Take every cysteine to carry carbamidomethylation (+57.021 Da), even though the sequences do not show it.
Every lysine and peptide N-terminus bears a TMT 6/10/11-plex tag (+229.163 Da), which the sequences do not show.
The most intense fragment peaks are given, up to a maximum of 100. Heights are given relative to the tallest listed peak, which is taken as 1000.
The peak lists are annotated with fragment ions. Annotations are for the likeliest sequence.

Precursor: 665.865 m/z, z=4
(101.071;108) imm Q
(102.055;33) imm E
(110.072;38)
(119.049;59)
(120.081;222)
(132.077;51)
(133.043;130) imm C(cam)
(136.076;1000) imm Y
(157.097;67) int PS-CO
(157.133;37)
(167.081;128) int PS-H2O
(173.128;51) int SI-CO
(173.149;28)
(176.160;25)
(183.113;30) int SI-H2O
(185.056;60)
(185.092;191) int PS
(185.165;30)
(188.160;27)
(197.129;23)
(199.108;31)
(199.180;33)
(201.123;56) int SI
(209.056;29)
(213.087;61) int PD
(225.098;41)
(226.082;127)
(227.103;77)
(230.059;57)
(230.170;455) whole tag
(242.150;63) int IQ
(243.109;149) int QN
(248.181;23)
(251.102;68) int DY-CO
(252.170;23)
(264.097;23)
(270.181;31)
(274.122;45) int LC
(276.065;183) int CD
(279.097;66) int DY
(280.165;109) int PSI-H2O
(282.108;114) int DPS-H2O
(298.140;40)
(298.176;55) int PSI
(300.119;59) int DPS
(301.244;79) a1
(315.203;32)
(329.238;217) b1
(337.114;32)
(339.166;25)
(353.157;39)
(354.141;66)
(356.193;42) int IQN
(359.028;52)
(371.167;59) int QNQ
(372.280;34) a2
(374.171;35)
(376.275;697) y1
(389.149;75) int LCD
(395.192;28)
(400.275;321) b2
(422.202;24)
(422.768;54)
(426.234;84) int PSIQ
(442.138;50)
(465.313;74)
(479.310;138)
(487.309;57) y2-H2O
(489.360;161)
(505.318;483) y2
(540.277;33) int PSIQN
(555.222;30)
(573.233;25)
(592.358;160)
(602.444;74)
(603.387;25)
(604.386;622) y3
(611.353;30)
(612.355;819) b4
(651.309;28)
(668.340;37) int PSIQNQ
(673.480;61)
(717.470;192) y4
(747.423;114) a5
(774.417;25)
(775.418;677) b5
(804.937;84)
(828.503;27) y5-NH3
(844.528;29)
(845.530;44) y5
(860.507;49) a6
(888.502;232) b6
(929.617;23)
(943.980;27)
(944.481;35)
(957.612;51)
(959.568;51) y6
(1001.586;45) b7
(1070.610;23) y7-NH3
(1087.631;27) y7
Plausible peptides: {"VAPDYILCDPSIQNQIVEK": "firm"}
Modified residues: only the fixed ones; Chemical formula: C113[13C]8H196N26[15N]2O36S; Theoretical neutral mass: 2659.4297 Da; Backbone bonds with an ion: 13 of 18; Source protein: Aldehyde dehydrogenase, dimeric NADP-preferring (ALDH3A1, P30838); Position in protein: 245-263; Taxon: Homo sapiens

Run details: Sample: Homo sapiens. Lenticule stroma pooled, SDT lysis, FASP trypsin digestion, TMT labelling (6 channels), high-pH reversed-phase fractionation; nano-LC C18, Q Exactive positive mode, data-dependent top-10 HCD. Sample conditions: run type: fraction series; material: corneal stroma tissue (surgical lenticule); clinical group: myopia; tmt channels: low myopia (3 pools) and high myopia (3 pools); fraction: fraction 8. The peptides result from digestion with trypsin. Spectra from Q Exactive, fragmentation method HCD.